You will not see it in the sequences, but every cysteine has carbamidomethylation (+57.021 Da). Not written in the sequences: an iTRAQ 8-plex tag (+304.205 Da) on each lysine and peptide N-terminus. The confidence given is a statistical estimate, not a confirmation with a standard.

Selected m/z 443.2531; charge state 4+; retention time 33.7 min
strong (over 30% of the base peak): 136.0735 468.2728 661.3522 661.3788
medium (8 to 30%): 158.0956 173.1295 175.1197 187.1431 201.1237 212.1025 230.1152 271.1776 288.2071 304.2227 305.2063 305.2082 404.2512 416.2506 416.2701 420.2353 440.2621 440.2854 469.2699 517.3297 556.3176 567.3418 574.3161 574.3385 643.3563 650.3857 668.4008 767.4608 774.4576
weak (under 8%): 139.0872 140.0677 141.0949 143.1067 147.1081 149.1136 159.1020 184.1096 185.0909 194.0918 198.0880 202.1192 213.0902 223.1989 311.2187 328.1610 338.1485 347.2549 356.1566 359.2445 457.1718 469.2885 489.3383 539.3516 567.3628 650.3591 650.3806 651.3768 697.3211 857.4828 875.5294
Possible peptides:
#1 YVTVQTISGTGALR | 99%
Mass error: -8.9 ppm; Backbone bonds with an ion: 11 of 13; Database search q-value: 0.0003; Protein match: Aspartate aminotransferase (GOT2, A0ABI7W0V2); Protein positions: 83-96; Stretches of unproven order: Q5-T6, G9-T10
Labelled peaks: Imm-Y at 136.07; y1-NH3 at 158.10; internal VT-CO at 173.13; y1 at 175.12; internal VT at 201.12; internal QT-CO at 202.12; internal QT-H2O at 212.10; internal QT at 230.12; y2-NH3 at 271.18; y2 at 288.21; y3 at 359.24; y4 at 416.27; a1 at 440.29; b1 at 468.27; a2 at 539.35; y6-H2O at 556.32; b2 at 567.34; y6 at 574.34; y7-H2O at 643.36; b3-H2O at 650.38; y7 at 661.35; b3 at 668.40; b4 at 767.46; y8 at 774.46; y9-H2O at 857.48

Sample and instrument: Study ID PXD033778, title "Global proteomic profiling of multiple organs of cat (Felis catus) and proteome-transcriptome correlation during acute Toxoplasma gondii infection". Sample source (organism): Felis catus. Conditions of this sample: time: 7 days post-infection. The peptides come from proteins digested with trypsin. Acquisition was done on TripleTOF 5600.